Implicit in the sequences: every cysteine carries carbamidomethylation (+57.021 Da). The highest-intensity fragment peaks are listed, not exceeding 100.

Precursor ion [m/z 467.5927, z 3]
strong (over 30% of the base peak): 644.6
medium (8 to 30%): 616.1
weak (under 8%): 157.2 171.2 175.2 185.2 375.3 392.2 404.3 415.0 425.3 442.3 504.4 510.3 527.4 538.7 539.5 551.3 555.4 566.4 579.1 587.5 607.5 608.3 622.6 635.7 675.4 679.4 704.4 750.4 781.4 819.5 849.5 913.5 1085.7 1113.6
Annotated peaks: 819.5 y7 | 538.7 y9 2+ +TR | 587.5 y10 2+ +P | 616.1 y11 2+ +G | 644.6 y12 2+ +G | 679.4 b7 | 750.4 b8 +A | 555.4 b11-H2O 2+
Putative IDs:
1. IGGPTRPAFETVR | very high
PTMs: none; Elemental formula: C62H101N19O18; Monoisotopic mass: 1399.7572 Da; Precursor mass error: -0.7 ppm; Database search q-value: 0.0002; Observed mass: 1399.756 Da; Order not shown by the fragments: T5-R6, F9-R13

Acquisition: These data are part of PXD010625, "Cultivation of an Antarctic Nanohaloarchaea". Sample details: run type: fraction series; organism: Candidatus Nanohaloarchaeum antarcticus with Halorubrum lacusprofundi (enrichment co-culture); material: cells (whole cell protein extract); extract: SDS-PAGE gel slice, in-gel trypsin digest; fraction: gel slice 52-95 kDa. Peptides were generated by digestion with trypsin. Spectra were acquired on Orbitrap Fusion Lumos. Fragments were measured at unit resolution, so match them within 0.5 m/z.